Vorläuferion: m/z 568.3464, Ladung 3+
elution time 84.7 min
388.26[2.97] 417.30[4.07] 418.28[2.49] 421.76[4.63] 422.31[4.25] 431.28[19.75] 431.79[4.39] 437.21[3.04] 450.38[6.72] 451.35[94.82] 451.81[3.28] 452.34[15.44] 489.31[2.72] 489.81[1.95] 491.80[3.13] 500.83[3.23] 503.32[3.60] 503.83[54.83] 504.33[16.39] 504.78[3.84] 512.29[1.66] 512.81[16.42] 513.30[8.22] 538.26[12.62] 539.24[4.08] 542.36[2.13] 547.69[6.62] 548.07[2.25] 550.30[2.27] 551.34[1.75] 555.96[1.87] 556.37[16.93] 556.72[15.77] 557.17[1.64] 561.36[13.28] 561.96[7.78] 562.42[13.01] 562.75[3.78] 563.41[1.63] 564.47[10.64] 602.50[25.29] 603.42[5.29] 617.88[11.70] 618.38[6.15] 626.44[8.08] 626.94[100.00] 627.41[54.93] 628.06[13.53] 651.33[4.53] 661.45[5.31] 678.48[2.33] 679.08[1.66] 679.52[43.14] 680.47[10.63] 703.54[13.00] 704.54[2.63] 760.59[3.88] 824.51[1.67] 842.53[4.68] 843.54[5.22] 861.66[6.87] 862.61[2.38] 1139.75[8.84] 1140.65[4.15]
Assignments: 451.35 [y1+ +K[+304.2071]], 564.47 [y2+ +L], 679.52 [y3+ +D], 842.53 [y4+ +Y], 500.83 [y6++ +GT], 602.50 [b3+ +[+304.2071]-LAI], 703.54 [b4+ +T], 760.59 [b5+ +G], 861.66 [b6+ +T], 431.28 [b6++], 512.81 [b7++ +Y], 1139.75 [b8+ +D], 626.94 [b9++ +L], 661.45 [y3-H2O+], 503.83 [b7-H2O++], 561.36 [b8-H2O++], 617.88 [b9-H2O++], 603.42 [b3+ M+1], 680.47 [y3+ M+1], 704.54 [b4+ M+1], 862.61 [b6+ M+1], 1140.65 [b8+ M+1]
Leading candidate: [+304.2071]-LAITGTYDLK[+304.2071]
Confidence: secure, 99%
Not ruled out: none found
Modified residues: a TMTpro tag on the N-terminus and a TMTpro tag on K10 | Elemental formula: C66[13C]14H133N13[15N]4O22 | Precursor error: +0.7 ppm | Explained intensity: 62% | Backbone bonds with an ion: 7 of 9 | Observed mass: 1702.017 Da | Residues whose order the peaks leave open: L1-I3

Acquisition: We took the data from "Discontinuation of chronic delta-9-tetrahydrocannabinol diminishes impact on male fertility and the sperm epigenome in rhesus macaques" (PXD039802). Material from Macaca mulatta was analysed. Conditions of this sample: run type: fraction series; material: seminal fluid; mixed conditions: pre-THC, moderate THC, heavy THC and post-discontinuation samples plus pooled reference. The proteins were cleaved with trypsin. The mass spectrometer used for acquisition was Orbitrap Fusion. Fragment m/z values are accurate only to about 0.5.